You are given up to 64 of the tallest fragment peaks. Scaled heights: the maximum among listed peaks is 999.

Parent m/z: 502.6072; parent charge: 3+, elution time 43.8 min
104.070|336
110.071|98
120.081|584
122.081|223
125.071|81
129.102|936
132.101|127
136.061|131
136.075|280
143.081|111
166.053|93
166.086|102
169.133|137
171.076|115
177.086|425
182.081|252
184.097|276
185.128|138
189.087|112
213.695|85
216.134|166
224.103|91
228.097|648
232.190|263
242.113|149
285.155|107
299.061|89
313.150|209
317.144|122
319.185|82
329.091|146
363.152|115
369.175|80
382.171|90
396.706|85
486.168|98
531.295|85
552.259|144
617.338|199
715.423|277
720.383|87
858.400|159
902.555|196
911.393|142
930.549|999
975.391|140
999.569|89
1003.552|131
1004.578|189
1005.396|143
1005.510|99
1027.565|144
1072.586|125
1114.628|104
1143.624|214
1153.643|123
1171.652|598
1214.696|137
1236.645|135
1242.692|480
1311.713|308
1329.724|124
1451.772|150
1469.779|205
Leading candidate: SKGLFRAAVPSGASTG
How sure: 0.90
Mods: none
Elemental formula: C65H108N20O21
Theoretical neutral mass: 1504.7998 Da
Precursor mass error: -0.0 ppm
Cleavages seen: 6 of 15
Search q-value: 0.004
Organism: Homo sapiens
Observed mass: 1504.800 Da
Residues whose order the peaks leave open: S1-K2, G3-V9, P10-S11, T15-G16
Assignments:
  930.549 b9+
  1171.652 b12+
  120.081 Imm-F
  1242.692 b13+
  177.086 y2+
  1311.713 b14-H2O+
  313.150 internal PSGA
  902.555 a9+
  216.134 b2+
  242.113 internal PSG
  1214.696 a13+
  1329.724 b14+
  1153.643 b12-H2O+
  317.144 y4-H2O+
  1114.628 b11+
  224.103 internal PSG-H2O

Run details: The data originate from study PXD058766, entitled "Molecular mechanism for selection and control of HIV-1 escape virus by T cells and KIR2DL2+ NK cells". Species listed for the study: Homo sapiens and Human immunodeficiency virus 1. Experimental condition: strain: CD4.221-C*12:02; material: B lymphoblastoid cells; treatment: HIV-1 NL4-3 infection; genotype: virus wild type; time: 3 days post infection; extract: HLA class I peptides (W6/32 immunoprecipitation); fraction: even fraction pool. Sample preparation did not include digestion with a protease. Which instrument? Q Exactive HF.